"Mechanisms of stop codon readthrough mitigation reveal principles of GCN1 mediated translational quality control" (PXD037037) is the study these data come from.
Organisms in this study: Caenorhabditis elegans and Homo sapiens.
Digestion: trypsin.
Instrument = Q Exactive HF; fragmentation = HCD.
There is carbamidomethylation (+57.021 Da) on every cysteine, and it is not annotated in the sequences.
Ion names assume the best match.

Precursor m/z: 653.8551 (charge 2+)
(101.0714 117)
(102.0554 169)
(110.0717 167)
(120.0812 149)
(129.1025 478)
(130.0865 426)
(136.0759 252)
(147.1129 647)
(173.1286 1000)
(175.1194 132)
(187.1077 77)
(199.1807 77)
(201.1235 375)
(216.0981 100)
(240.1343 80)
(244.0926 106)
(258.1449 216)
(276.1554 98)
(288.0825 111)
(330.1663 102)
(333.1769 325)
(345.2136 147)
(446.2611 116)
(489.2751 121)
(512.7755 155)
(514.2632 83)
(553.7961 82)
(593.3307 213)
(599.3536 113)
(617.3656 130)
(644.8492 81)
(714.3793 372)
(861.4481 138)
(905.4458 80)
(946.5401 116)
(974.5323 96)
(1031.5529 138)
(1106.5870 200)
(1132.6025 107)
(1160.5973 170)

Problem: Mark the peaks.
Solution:
  147.1129 y1+ +K
  276.1554 y2+ +E
  333.1769 y3+ +G
  446.2611 y4+ +L
  593.3307 y5+ +F
  489.2751 y8++ +IRN(deam)
  1106.5870 y9+ +E
  553.7961 y9++
  201.1235 b2+ +TV
  330.1663 b3+ +E
  599.3536 b5+ +IR
  714.3793 b6+ +N(deam)
  861.4481 b7+ +F
  974.5323 b8+ +L
  1031.5529 b9+ +G
  1160.5973 b10+ +E
  129.1025 y1-H2O+
  130.0865 y1-NH3+
  258.1449 y2-H2O+
  173.1286 a2+
  946.5401 a8+
  1132.6025 a10+
  644.8492 precursor-H2O++
  514.2632 int EIRN(deam)
  102.0554 Imm-E
  120.0812 Imm-F

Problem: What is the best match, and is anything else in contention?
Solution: TVEIRN(deam)FLGEK (99%)

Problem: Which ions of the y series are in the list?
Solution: y1, y2, y3, y4, y5, y8 and y9.

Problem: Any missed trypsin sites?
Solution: Missed cleavages: 1; C-terminal to R5.

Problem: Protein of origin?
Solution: Large ribosomal subunit protein uL6 (rpl-9, Q95Y90, Caenorhabditis elegans), residues 109 to 119.

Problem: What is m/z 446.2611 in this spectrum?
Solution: The ion observed at m/z 446.2611 is y4+. It represents the last 4 residues (LGEK), charge 1+.